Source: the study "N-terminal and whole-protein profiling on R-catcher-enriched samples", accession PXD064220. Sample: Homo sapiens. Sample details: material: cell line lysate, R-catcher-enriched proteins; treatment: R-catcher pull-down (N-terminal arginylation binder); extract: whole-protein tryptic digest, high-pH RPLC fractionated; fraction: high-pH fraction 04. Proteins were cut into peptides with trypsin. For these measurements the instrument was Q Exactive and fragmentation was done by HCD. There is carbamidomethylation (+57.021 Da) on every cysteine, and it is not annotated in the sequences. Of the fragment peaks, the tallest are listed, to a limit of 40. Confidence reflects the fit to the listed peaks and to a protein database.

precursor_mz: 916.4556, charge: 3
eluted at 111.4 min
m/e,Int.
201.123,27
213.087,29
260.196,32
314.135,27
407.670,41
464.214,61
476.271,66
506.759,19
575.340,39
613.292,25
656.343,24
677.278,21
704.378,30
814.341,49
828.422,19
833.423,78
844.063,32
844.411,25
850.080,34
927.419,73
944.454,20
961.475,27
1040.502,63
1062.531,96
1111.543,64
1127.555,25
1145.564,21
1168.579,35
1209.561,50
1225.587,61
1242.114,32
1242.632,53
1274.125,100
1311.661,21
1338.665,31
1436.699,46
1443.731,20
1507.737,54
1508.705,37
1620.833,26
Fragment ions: 260.196 [y2 +IK]; 476.271 [y4 +SE]; 575.340 [y5 +V]; 704.378 [y6 +E]; 833.423 [y7 +E]; 961.475 [y8 +Q]; 1062.531 [y9 +T]; 1209.561 [y10 +M[Oxidation]]; 1436.699 [y13 +GGL]; 1507.737 [y14 +A]; 1620.833 [y15 +I]; 1225.587 [y22(2+)]; 1274.125 [y23(2+) +P]; 201.123 [b2 +SI]; 1127.555 [b10]; 1311.661 [b12 +IA]; 656.343 [b12(2+)]; 944.454 [y8-NH3]; 1145.564 [y10-CH4SO]; 1443.731 [y14-CH4SO]; 1242.114 [y23-CH4SO(2+)]; 213.087 [int PD]; 314.135 [int PDT]; 677.278 [int PDTYAE]
Putative peptide: SIPDTYAEHLIAGGLM[Oxidation]TQEEVSEIK [very strong, 99%]
Chemical formula: C119H191N29O43S
Monoisotopic mass: 2746.3371 Da
Share of listed intensity explained: 60%
Backbone bonds with an ion: 13 of 24
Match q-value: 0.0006
Precursor neutral mass: 2746.345 Da
Order taken from the database: S1-I2, D4-L10, G13-L15, S22-E23, I24-K25